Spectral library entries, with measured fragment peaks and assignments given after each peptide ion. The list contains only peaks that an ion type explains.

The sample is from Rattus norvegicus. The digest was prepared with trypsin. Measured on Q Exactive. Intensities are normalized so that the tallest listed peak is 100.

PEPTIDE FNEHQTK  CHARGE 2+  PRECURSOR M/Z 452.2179
120.081:100 [imm F]
129.102:15 [y(1)-H2O]
130.086:7 [y(1)-NH3]
147.112:9 [y(1)]
245.092:6 [b(2)-NH3]
248.161:4 [y(2)]
249.097:4 [int(EH-H2O)]
262.119:9 [b(2)]
266.126:8 [int(HQ)]
267.108:6 [int(EH)]
358.205:8 [y(3)-H2O]
359.188:6 [y(3)-NH3]
376.215:5 [y(3)]
378.688:2 [y(6)++]
381.151:5 [int(NEH)]
513.275:10 [y(4)]
624.312:5 [y(5)-H2O]
642.321:10 [y(5)]
739.334:4 [y(6)-NH3]
756.366:13 [y(6)]
Conf.: 0.99

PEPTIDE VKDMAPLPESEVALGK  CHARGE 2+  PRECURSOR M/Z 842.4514
129.102:100 [y(1)-H2O]
130.086:9 [y(1)-NH3]
147.113:19 [y(1)]
186.124:13 [y(2)-H2O]
204.135:18 [y(2)]
228.170:15 [b(2)]
317.217:11 [y(3)]
343.195:21 [b(3)]
388.253:10 [y(4)]
443.175:10 [int(PESE)]
446.204:17 [int(KDMA)]
545.267:17 [b(5)]
613.276:9 [int(PESEVA)]
703.399:8 [y(7)]
755.405:9 [b(7)]
929.488:41 [y(9)]
1139.645:60 [y(11)]
1210.682:10 [y(12)]
1456.716:8 [y(14)]
1457.717:9 [y(14) M+1]
Conf.: 0.99

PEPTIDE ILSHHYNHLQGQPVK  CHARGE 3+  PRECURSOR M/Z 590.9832
129.102:82 [y(1)-H2O]
130.086:56 [y(1)-NH3]
136.075:17 [imm Y]
147.113:90 [y(1)]
169.133:50 [int(PV-CO)]
186.088:15 [int(QG)]
197.129:21 [int(PV)]
199.180:96 [a(2)]
225.096:49 [int(SH)]
227.174:31 [b(2)]
246.181:19 [y(2)]
314.146:16 [int(QGQ)]
343.231:100 [y(3)]
344.145:20 [int(SHH-H2O)]
362.155:18 [int(SHH)]
454.264:12 [y(4)-NH3]
501.748:26 [b(8)++]
528.318:32 [y(5)]
588.325:13 [b(5)]
639.348:24 [y(6)-NH3]
656.380:42 [y(6)]
660.848:35 [y(11)++]
714.862:37 [b(12)++]
769.469:26 [y(7)]
772.878:19 [y(13)++]
773.383:21 [y(13)++ M+1]
865.437:22 [b(7)]
1002.492:21 [b(8)]
1020.554:15 [y(9)]
Conf.: 0.99